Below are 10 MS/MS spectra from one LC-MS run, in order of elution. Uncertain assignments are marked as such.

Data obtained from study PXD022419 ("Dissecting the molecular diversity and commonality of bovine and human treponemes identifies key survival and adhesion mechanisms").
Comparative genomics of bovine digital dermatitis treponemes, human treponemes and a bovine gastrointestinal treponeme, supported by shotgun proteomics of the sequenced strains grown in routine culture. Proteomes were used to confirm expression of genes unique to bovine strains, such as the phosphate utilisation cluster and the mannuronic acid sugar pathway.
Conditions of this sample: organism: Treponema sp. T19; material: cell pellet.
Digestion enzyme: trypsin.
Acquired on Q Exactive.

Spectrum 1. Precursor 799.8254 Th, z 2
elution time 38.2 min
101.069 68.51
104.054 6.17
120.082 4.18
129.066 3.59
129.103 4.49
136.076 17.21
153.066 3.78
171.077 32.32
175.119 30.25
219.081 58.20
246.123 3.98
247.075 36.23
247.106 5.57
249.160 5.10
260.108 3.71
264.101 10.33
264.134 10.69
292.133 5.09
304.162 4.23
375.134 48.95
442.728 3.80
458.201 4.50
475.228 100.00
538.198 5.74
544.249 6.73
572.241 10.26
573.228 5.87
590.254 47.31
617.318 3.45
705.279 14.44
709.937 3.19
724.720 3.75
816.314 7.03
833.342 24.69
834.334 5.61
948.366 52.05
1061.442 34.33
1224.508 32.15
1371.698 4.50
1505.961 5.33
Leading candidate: DMQYIDQDN[Deamidated]GNER, probability 0.99
Fragment annotation: 175.119 = y_1, 304.162 = y_2, 475.228 = y_4, 590.254 = y_5, 705.279 = y_6, 833.342 = y_7, 948.366 = y_8, 1061.442 = y_9, 1224.508 = y_10, 247.075 = b_2, 375.134 = b_3, 538.198 = b_4, 458.201 = y_4-NH3, 572.241 = y_5-H2O, 573.228 = y_5-NH3, 816.314 = y_7-NH3, 219.081 = a_2, 260.108 = internal-MQ, 104.054 = immonium M, 136.076 = immonium Y

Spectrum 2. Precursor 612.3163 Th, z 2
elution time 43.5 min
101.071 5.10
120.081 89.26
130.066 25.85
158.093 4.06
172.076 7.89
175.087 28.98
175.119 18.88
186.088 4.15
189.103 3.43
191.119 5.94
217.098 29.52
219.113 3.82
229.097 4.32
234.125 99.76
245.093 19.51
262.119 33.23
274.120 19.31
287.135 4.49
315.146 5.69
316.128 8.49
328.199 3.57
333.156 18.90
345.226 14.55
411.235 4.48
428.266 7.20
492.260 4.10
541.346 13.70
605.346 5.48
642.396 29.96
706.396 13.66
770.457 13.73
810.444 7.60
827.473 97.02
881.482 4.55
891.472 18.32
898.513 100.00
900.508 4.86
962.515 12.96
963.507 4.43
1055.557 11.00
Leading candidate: not identified

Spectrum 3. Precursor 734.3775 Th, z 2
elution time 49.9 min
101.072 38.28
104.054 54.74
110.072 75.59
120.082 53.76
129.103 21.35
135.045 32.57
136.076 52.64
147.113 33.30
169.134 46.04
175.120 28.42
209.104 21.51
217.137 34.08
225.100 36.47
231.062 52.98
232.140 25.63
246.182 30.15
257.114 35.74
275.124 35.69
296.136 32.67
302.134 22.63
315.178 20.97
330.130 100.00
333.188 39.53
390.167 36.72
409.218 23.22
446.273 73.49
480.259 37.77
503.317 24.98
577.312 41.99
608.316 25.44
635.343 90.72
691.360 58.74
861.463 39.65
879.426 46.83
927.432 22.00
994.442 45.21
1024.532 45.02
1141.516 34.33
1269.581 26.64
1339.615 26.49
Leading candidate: DDVLYTAADGTVVK at M+1, probability 0.99
Fragment annotation: 147.113 = y_1, 246.182 = y_2, 503.317 = y_5, 861.463 = y_9, 1024.532 = y_10, 231.062 = b_2, 330.130 = b_3, 129.103 = y_1-H2O, 302.134 = a_3, 136.076 = immonium Y

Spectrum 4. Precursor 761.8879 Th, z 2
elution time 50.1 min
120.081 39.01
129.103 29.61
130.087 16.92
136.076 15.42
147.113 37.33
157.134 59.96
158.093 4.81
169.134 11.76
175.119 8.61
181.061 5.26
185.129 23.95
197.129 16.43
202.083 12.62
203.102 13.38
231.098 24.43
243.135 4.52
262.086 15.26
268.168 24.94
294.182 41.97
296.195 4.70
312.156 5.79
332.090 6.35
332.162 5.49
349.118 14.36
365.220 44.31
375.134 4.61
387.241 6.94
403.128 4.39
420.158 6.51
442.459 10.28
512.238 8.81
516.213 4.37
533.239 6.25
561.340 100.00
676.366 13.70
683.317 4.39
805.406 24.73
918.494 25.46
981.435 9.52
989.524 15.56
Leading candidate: ALSNM[Oxidation]AIEDPVAFK at M+1, probability 0.99
Fragment annotation: 147.113 = y_1, 294.182 = y_2, 365.220 = y_3, 561.340 = y_5, 676.366 = y_6, 805.406 = y_7, 918.494 = y_8, 989.524 = y_9, 185.129 = b_2, 533.239 = b_5, 129.103 = y_1-H2O, 130.087 = y_1-NH3, 516.213 = b_5-NH3, 157.134 = a_2, 169.134 = internal-PV-CO, 197.129 = internal-PV, 202.083 = internal-SN, 243.135 = internal-IE, 262.086 = internal-NM[Oxidation], 268.168 = internal-PVA, 312.156 = internal-DPV, 332.162 = internal-M[Oxidation]AI, 349.118 = internal-SNM[Oxidation], 420.158 = internal-SNM[Oxidation]A, 120.081 = immonium F

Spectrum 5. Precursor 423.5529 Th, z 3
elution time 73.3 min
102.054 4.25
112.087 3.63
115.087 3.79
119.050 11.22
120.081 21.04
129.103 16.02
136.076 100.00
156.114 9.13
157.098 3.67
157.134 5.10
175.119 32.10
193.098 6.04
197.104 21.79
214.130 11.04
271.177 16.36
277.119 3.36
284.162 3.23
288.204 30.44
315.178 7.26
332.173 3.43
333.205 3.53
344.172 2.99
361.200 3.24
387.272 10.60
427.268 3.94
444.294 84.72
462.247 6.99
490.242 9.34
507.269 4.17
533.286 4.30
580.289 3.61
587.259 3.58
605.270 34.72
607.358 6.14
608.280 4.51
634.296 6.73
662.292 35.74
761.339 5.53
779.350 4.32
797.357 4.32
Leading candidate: GRFEDGYGVVR[Methyl], probability 0.30
Fragment annotation: 288.204 = y_2, 387.272 = y_3, 444.294 = y_4, 607.358 = y_5, 214.130 = b_2, 361.200 = b_3, 490.242 = b_4, 605.270 = b_5, 662.292 = b_6, 271.177 = y_2-NH3, 427.268 = y_4-NH3, 197.104 = b_2-NH3, 344.172 = b_3-NH3, 587.259 = b_5-H2O, 333.205 = a_3, 462.247 = a_4, 634.296 = a_6, 129.103 = internal-GV-CO, 157.098 = internal-GV, 277.119 = internal-FE, 102.054 = immonium E, 112.087 = immonium R-NH3, 120.081 = immonium F, 136.076 = immonium Y

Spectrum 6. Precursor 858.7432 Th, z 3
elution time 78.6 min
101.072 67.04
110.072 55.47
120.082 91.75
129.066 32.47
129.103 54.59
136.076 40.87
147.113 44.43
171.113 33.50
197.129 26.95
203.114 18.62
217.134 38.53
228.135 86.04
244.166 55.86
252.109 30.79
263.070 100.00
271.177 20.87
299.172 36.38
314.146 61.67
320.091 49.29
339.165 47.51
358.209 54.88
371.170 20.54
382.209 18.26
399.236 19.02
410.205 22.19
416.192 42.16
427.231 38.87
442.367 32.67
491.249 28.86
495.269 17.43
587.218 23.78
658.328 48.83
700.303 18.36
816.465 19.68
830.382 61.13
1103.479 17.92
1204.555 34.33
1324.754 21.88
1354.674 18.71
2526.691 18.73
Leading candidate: IGGAQIDPFGNVNSTC[Carbamidomethyl]IGDYHNPK, probability 0.99
Fragment annotation: 147.113 = y_1, 244.166 = y_2, 358.209 = y_3, 495.269 = y_4, 658.328 = y_5, 830.382 = y_7, 1204.555 = y_10, 171.113 = b_2, 228.135 = b_3, 299.172 = b_4, 427.231 = b_5, 129.103 = y_1-H2O, 410.205 = b_5-NH3, 271.177 = a_4, 399.236 = a_5, 129.066 = internal-GA, 252.109 = internal-HN, 314.146 = internal-GGAQ, 416.192 = internal-PFGN, 101.072 = immonium Q, 110.072 = immonium H, 120.082 = immonium F, 136.076 = immonium Y

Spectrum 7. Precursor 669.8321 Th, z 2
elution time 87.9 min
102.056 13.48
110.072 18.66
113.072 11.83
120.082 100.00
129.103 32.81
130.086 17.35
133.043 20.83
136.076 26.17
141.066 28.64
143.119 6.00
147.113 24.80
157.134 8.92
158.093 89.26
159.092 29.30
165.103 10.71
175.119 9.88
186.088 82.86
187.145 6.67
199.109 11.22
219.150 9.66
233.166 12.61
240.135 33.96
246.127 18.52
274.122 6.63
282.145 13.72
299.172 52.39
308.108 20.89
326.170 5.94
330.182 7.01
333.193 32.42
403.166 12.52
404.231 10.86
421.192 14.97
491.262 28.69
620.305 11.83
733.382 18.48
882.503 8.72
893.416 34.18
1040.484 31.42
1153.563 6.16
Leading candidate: none found

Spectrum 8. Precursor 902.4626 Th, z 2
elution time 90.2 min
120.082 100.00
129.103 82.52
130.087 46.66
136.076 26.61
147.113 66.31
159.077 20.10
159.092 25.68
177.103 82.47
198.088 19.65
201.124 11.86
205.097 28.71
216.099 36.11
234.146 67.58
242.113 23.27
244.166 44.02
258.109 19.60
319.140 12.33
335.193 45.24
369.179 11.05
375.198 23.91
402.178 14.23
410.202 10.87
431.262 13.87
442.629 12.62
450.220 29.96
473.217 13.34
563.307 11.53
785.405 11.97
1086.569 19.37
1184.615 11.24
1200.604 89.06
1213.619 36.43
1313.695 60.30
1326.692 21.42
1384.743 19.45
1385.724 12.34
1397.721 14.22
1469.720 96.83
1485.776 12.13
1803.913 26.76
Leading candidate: unidentified

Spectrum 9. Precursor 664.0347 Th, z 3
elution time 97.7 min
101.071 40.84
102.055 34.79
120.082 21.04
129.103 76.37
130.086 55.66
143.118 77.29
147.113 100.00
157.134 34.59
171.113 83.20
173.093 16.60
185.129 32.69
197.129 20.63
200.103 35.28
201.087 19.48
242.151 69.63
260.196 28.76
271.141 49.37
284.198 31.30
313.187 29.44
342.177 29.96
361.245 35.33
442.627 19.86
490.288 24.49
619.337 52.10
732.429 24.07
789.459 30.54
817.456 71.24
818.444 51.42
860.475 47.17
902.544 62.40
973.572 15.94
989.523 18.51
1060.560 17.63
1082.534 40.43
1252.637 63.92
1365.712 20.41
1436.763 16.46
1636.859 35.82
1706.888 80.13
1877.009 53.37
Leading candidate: unassigned

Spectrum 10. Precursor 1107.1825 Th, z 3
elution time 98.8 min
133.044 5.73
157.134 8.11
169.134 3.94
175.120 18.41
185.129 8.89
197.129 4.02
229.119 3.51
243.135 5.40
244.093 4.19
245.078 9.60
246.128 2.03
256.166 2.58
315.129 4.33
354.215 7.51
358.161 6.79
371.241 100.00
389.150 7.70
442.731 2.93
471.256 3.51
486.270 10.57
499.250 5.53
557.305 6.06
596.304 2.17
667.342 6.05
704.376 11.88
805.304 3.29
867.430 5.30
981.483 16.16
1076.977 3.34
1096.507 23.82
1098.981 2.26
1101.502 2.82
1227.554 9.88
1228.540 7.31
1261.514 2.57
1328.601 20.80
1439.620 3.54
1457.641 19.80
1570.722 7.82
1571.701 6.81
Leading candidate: ALADGASVEDTAC[Carbamidomethyl]IDELLETM[Oxidation]DNYFADPVR at M+2, probability 0.90
Fragment annotation: 175.120 = y_1, 371.241 = y_3, 486.270 = y_4, 557.305 = y_5, 704.376 = y_6, 867.430 = y_7, 981.483 = y_8, 1096.507 = y_9, 185.129 = b_2, 256.166 = b_3, 499.250 = b_6, 1101.502 = b_12, 354.215 = y_3-NH3, 667.342 = b_8-H2O, 157.134 = a_2, 471.256 = a_6, 169.134 = internal-PV-CO, 197.129 = internal-PV, 229.119 = internal-VE, 243.135 = internal-EL, 244.093 = internal-ADG, 245.078 = internal-ED, 315.129 = internal-ADGA, 358.161 = internal-IDE, 389.150 = internal-C[Carbamidomethyl]ID, 133.044 = immonium C(cam)